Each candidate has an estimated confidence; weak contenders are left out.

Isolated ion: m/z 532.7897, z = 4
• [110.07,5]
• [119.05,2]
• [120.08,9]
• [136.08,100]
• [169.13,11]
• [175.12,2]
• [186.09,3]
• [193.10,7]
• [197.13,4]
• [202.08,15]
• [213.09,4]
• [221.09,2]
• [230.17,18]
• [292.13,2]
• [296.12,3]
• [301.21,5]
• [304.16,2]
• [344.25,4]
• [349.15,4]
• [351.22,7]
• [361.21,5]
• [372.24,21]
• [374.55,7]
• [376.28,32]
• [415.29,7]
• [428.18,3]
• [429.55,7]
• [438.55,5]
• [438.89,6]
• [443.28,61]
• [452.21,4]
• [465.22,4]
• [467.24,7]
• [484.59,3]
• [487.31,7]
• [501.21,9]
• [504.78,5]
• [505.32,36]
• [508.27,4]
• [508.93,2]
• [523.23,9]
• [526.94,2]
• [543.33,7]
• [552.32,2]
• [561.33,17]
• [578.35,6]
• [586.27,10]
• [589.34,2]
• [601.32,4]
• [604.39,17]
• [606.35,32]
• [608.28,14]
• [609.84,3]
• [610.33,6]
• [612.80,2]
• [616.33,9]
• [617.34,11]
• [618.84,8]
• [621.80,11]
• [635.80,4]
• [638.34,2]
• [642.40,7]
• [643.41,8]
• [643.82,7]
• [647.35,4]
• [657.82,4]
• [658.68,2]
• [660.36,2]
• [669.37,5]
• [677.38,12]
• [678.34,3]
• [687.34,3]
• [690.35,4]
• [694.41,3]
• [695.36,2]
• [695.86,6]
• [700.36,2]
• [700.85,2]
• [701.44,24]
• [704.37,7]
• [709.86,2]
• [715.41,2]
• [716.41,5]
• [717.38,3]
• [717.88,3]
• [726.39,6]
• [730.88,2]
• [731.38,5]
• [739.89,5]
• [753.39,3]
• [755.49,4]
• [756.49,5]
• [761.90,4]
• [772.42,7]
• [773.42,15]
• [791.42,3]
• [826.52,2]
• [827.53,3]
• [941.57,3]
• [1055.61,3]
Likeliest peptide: not identified

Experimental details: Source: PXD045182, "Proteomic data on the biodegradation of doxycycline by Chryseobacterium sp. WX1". Sample: Chryseobacterium sp. P567. Conditions of this sample: strain: WX1; material: cells; time: 24 h; medium: doxycycline degradation medium. Digestion enzyme: trypsin. Peptides were fragmented with HCD and the spectra were recorded on Orbitrap Exploris 480.